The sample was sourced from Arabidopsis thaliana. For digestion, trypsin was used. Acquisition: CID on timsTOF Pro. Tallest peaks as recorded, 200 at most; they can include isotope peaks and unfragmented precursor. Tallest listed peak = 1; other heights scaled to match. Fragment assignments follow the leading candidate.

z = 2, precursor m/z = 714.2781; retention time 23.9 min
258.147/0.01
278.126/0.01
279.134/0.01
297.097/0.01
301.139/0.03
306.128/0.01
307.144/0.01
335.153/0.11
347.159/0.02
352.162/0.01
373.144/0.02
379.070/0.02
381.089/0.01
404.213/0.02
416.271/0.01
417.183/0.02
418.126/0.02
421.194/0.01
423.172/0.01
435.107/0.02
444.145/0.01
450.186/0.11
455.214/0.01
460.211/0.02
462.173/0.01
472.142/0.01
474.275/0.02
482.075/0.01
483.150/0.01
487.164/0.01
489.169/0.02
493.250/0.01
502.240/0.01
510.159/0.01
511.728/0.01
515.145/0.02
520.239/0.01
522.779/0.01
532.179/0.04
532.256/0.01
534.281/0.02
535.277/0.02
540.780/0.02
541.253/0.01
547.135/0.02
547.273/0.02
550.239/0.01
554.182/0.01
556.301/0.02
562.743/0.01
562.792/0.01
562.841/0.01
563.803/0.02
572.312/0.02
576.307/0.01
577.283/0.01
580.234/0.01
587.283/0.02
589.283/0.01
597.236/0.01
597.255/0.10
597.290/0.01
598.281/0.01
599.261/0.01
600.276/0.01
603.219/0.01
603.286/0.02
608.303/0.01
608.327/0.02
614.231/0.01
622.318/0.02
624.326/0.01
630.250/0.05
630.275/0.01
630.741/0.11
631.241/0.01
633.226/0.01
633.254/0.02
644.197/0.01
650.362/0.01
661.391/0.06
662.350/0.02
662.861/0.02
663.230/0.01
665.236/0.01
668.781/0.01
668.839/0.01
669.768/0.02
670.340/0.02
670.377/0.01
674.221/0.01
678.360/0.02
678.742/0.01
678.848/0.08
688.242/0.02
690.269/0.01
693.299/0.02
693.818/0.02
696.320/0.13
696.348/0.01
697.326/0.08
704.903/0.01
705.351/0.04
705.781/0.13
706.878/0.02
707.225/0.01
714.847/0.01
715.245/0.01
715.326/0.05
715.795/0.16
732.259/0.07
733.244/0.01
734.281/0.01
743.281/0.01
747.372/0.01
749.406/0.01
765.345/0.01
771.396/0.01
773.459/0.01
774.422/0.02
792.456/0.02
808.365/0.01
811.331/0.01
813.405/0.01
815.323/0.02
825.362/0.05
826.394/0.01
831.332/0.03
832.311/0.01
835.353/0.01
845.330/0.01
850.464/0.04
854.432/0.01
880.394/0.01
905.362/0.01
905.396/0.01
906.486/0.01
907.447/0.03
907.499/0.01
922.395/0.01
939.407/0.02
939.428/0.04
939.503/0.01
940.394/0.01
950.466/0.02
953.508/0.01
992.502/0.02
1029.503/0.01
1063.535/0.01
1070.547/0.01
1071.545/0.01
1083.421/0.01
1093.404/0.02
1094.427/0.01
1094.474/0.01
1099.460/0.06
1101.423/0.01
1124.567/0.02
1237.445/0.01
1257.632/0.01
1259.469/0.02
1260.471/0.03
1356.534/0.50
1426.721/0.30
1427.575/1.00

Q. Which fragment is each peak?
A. 335.153 y2 +C(cam)R, 450.186 y3 +D, 597.255 y4 +F, 696.320 y5 +V, 825.362 y6 +E, 939.407 y7 +N, 1259.469 y9 +C(cam)C(cam), 630.250 y9^2, 1356.534 y10 +P, 489.169 b4, 732.259 b6 +NE, 831.332 b7 +V, 1093.404 b9 +FD, 922.395 y7-NH3, 669.768 y10-H2O^2, 301.139 a3, 705.781 precursor-NH3^2, 418.126 internal-PC(cam)C(cam), 697.326 y5 iso1, 1260.471 y9 iso1

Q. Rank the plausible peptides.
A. APC(cam)C(cam)NEVFDC(cam)R
Probability: 0.99

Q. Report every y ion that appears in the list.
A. y2, y3, y4, y5, y6, y7, y9 and y10.

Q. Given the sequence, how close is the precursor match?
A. Calculated m/z: 714.2787; error: -0.8 ppm.